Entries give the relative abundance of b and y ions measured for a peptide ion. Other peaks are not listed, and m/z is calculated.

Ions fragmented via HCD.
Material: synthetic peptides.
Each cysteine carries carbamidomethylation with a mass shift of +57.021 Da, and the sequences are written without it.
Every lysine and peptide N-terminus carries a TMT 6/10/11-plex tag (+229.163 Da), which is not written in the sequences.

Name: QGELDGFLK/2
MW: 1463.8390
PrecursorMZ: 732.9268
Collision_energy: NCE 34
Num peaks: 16
358.2288 55 b1
376.2757 63 y1
415.2502 13 b2
489.3598 26 y2
544.2928 41 b3
636.4282 7 y3
657.3769 16 b4
693.4497 100 y4
772.4039 81 b5
808.4766 16 y5
829.4253 9 b6
921.5607 14 y6
976.4937 14 b7
1050.6033 2 y7
1089.5778 10 b8
1107.6248 20 y8

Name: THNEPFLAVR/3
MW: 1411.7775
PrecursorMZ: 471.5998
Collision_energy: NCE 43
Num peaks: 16
175.1190 66 y1
234.6420 55 b2^2
274.1874 11 y2
291.6635 92 b3^2
331.2179 75 b1
345.2245 35 y3
351.7185 2 y6^2
356.1848 13 b4^2
404.7112 7 b5^2
458.3085 47 y4
468.2768 100 b2
582.3197 17 b3
605.3770 36 y5
702.4297 39 y6
711.3623 5 b4
831.4723 2 y7

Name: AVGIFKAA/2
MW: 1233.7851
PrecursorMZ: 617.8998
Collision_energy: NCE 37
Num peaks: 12
301.2073 100 b1
400.2757 47 b2
457.2972 34 b3
518.3500 28 y3
537.8574 45 b6^2
570.3813 40 b4
573.3760 29 b7^2
665.4184 39 y4
717.4497 20 b5
778.5024 10 y5
835.5239 51 y6
934.5923 29 y7

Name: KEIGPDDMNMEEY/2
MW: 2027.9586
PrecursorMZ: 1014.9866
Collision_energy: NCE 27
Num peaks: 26
182.0812 5 y1
311.1237 2 y2
440.1664 2 y3
549.8316 39 b6^2
571.2068 2 y4
587.4281 8 b1
607.3451 62 b7^2
672.8653 12 b8^2
685.2498 1 y5
716.4707 10 b2
729.8868 60 b9^2
795.4070 46 b10^2
816.2903 2 y6
829.5547 14 b3
859.9283 95 b11^2
886.5762 8 b4
924.4496 100 b12^2
931.3172 1 y7
1098.6559 7 b6
1143.3969 2 y9
1200.4183 5 y10
1213.6829 10 b7
1313.5024 1 y11
1344.7234 3 b8
1458.7662 4 b9
1589.8068 2 b10

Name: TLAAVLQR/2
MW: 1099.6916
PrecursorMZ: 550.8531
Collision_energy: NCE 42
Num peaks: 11
175.1190 57 y1
303.1775 8 y2
331.2179 21 b1
416.2616 6 y3
444.3019 17 b2
515.3391 44 b3
586.3762 100 b4
657.4042 16 y6
685.4446 56 b5
770.4883 17 y7
798.5287 12 b6

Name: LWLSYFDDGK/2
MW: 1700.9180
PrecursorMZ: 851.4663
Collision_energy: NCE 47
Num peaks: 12
343.2543 100 b1
376.2757 9 y1
433.2972 45 y2
529.3336 37 b2
548.3242 12 y3
642.4177 12 b3
663.3511 5 y4
729.4497 7 b4
810.4195 4 y5
892.5130 1 b5
973.4828 1 y6
1060.5149 2 y7